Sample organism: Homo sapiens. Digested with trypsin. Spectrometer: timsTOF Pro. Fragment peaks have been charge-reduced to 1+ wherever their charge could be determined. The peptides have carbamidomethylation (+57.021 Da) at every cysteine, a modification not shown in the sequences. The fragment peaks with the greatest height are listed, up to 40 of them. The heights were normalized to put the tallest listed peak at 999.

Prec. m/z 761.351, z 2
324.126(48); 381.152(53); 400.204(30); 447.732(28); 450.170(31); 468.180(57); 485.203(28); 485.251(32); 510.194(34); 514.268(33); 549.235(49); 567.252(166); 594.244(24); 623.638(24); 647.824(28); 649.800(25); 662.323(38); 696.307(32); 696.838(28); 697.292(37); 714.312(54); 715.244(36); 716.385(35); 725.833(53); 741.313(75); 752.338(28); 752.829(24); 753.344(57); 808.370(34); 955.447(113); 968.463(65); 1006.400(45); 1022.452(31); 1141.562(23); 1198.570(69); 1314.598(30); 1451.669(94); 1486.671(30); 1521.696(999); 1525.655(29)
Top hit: AHDGSVFTLCQMR (99%)
Mods: only the fixed ones | Chemical formula: C63H100N20O20S2 | Monoisotopic mass: 1520.6864 Da | Intensity explained: 68% | Backbone bonds with an ion: 7 of 12 | Protein: Echinoderm microtubule-associated protein-like 4 (EML4, Q9HC35) | Position in protein: 507-519 | Observed mass: 1520.687 Da | Order not fixed by the main ion series: H2-D3, T8-L9, C10-R13
Explained peaks: {"324.13": "b3", "381.15": "b4", "450.17": "b5-H2O", "468.18": "b5", "549.24": "b6-H2O", "567.25": "b6", "594.24": "y4", "696.31": "b7-H2O", "714.31": "b7", "725.83": "y12++", "752.34": "parent-H2O++", "752.83": "parent-NH3++", "808.37": "y6", "955.45": "y7", "1141.56": "y9", "1198.57": "y10", "1521.70": "parent"}